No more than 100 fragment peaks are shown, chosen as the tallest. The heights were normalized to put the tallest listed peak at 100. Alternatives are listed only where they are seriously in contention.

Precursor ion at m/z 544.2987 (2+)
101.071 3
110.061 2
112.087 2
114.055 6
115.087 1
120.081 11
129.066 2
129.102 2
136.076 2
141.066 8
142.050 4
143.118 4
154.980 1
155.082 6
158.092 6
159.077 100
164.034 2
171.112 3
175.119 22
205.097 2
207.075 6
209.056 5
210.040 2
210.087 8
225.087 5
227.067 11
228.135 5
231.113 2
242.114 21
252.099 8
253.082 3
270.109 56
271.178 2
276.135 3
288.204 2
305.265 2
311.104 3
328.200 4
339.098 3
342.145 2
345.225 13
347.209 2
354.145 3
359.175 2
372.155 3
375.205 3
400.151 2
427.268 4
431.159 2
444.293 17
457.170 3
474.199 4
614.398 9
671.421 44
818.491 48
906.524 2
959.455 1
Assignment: (+26)-DQFGAVVGLR
ID confidence: 85%
Runners-up: other 15%
Mods: an acetaldehyde adduct on the N-terminus | Monoisotopic mass: 1086.5822 Da | Precursor error: +0.6 ppm | Intensity explained: 63% | Bond coverage: 8 of 9 | Protein: Porin (H16_A3402, Q0K6A1) | Residues: 378-387 | Taxon: Cupriavidus necator | Measured neutral mass: 1086.583 Da | Residues whose order the peaks leave open: A5-V6
Explained peaks: 101.071 immonium Q, 112.087 immonium R-NH3, 114.055 a1, 120.081 immonium F, 129.066 internal GA, 142.050 b1, 143.118 internal AV-CO, 158.092 y1-NH3, 171.112 internal AV, 175.119 y1, 205.097 internal FG, 228.135 internal GAV, 242.114 a2, 252.099 b2-H2O, 253.082 b2-NH3, 270.109 b2, 271.178 y2-NH3, 276.135 internal QF, 288.204 y2, 328.200 y3-NH3, 345.225 y3, 375.205 internal FGAV, 400.151 b3-NH3, 427.268 y4-NH3, 444.293 y4, 457.170 b4-NH3, 474.199 b4, 614.398 y6, 671.421 y7, 818.491 y8

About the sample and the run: In terms of species, the sample is from Cupriavidus necator H16. Sample details: strain: Re2058/pCB113 (derived from H16); material: promoter pull-down eluate from crude protein extract; medium: mineral salts medium with canola oil and urea; treatment: promoter DNA pull-down. The digestion used trypsin. Instrument used: Q Exactive HF. Where isotope peaks gave a fragment's charge, it was converted to its singly charged m/z.